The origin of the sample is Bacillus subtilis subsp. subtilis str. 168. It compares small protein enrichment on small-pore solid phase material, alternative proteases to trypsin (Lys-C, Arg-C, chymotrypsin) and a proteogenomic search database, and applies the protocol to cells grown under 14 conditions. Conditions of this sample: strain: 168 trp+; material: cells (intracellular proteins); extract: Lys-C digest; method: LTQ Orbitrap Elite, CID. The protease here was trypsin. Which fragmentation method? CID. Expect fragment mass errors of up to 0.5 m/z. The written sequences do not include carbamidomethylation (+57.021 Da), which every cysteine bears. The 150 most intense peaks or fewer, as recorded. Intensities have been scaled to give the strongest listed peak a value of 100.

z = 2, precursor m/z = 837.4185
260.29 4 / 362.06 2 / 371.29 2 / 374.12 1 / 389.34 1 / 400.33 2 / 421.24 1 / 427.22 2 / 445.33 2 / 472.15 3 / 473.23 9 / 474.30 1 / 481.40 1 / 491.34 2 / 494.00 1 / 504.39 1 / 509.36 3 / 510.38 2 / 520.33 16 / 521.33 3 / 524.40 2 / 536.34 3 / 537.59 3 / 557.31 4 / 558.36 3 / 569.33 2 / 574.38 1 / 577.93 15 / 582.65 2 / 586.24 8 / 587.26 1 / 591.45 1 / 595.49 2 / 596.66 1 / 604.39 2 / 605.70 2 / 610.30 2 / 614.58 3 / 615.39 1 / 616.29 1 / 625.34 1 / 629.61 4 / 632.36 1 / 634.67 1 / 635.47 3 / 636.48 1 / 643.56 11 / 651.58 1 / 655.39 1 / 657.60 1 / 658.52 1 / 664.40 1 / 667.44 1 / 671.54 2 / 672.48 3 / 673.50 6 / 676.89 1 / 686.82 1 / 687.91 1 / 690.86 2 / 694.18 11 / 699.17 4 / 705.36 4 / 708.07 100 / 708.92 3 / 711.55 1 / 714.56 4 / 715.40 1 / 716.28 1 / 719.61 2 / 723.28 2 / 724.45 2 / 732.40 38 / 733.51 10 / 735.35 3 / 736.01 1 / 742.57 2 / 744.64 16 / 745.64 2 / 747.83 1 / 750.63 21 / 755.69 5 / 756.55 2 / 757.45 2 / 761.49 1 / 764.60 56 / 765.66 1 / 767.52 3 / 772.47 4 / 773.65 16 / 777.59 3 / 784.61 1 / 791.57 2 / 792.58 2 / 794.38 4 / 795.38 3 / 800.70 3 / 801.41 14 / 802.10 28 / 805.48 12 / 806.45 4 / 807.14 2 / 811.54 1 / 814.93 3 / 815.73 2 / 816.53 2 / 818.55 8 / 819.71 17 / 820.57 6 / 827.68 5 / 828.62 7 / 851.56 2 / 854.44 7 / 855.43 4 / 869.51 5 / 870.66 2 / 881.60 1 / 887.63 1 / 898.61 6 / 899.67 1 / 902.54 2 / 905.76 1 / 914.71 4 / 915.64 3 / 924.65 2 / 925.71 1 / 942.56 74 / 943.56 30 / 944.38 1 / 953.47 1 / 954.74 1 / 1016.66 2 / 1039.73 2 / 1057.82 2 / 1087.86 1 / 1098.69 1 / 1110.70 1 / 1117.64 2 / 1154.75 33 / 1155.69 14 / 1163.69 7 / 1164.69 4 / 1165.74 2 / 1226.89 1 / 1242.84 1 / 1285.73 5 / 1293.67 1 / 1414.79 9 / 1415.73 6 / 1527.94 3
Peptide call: GELTRTFHPDMEIK
Match confidence: firm, 99%
Modifications: none; Molecular formula: C73H116N20O23S; Calculated monoisotopic mass: 1672.8243 Da; Backbone bonds with an ion: 9 of 13; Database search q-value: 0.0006; Protein match: Large ribosomal subunit protein uL6 (rplF, P46898); Taxon: Bacillus subtilis; Order not shown by the fragments: G1-E2, L3-R5, T6-F7
Fragment matches: 260.29 = y2+, 520.33 = y4+, 635.47 = y5+, 732.40 = y6+, 869.51 = y7+, 1117.64 = y9+, 744.64 = y12++, 557.31 = b5+, 805.48 = b7+, 942.56 = b8+, 1039.73 = b9+, 1154.75 = b10+, 577.93 = b10++, 1285.73 = b11+, 643.56 = b11++, 1414.79 = b12+, 708.07 = b12++, 764.60 = b13++, 371.29 = y3-H2O+, 924.65 = b8-H2O+, 828.62 = p-H2O++, 521.33 = y4+ isotope, 636.48 = y5+ isotope, 733.51 = y6+ isotope, 806.45 = b7+ isotope, 870.66 = y7+ isotope, 925.71 = b8-H2O+ isotope, 943.56 = b8+ isotope, 1155.69 = b10+ isotope, 1415.73 = b12+ isotope